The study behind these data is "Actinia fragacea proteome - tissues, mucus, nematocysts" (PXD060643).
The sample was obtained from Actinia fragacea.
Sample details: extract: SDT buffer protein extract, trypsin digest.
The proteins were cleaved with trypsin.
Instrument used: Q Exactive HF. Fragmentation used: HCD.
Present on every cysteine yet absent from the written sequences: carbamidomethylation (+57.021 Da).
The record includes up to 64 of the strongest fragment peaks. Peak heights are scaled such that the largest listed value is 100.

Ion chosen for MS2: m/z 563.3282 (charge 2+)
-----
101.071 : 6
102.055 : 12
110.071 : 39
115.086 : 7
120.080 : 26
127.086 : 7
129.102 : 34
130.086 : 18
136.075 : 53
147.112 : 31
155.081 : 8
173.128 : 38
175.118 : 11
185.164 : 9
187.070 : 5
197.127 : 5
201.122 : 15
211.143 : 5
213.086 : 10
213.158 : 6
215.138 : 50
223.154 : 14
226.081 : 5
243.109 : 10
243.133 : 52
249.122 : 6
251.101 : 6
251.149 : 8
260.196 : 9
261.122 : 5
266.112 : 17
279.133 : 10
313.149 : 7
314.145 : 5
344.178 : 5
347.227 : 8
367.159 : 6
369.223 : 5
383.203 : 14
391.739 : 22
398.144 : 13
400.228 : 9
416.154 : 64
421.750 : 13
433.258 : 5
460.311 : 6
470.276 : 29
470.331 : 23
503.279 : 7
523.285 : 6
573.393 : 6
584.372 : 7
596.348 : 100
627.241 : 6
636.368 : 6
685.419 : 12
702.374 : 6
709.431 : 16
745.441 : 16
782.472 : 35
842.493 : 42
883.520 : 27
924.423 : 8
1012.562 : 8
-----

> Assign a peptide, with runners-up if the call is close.
- IETPTNPLLK, near certain, 99%

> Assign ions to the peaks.
102.055 = immonium E; 129.102 = y1-H2O; 130.086 = y1-NH3; 147.112 = y1; 215.138 = a2; 243.133 = b2; 260.196 = y2; 313.149 = int. PTN; 344.178 = b3; 391.739 = y7++; 433.258 = y8-H2O++; 470.331 = y4; 523.285 = int. PTNPL; 584.372 = y5; 636.368 = int. PTNPLL; 685.419 = y6; 782.472 = y7; 883.520 = y8; 1012.562 = y9

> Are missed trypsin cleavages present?
None present.

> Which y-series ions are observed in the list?
y1, y2, y4, y5, y6, y7, y8 and y9.